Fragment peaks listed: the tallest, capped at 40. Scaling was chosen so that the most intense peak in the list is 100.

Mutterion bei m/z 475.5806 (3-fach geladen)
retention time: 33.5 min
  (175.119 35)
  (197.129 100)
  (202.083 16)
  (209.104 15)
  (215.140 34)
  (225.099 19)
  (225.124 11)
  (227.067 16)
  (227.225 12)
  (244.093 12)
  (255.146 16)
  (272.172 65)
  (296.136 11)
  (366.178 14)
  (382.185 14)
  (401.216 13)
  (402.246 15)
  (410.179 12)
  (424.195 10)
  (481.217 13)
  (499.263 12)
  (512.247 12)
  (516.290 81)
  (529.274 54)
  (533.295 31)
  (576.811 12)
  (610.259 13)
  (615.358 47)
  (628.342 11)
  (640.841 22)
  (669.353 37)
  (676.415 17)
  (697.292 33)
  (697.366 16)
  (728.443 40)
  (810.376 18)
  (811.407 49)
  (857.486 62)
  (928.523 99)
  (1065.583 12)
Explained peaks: 175.119 (y1), 402.246 (y3), 516.290 (y4), 615.358 (y5), 728.443 (y6), 857.486 (y7), 928.523 (y8), 1065.583 (y9), 533.295 (y9 2+), 576.811 (y10 2+), 640.841 (y12 2+), 669.353 (y13 2+), 202.083 (b3), 697.292 (b8), 810.376 (b9), 512.247 (b11 2+), 499.263 (y4-NH3), 209.104 (HA internal), 225.099 (SH internal), 296.136 (ASH internal)
Top candidate: SGGASHAELVNNLR (prob. 99%)
Mods: none | Chemical formula: C58H97N21O21 | Precursor error: +2.2 ppm | Source protein: Protein-L-isoaspartate(D-aspartate) O-methyltransferase (pcmt, Q92047) | Location: 5-18 | Taxon: Danio rerio | Measured neutral mass: 1423.720 Da | Stretches of unproven order: N12-L13

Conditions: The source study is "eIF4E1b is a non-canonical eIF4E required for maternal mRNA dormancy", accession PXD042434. The sample material stems from Danio rerio. Protease for the digest: trypsin. Fragmentation used: HCD.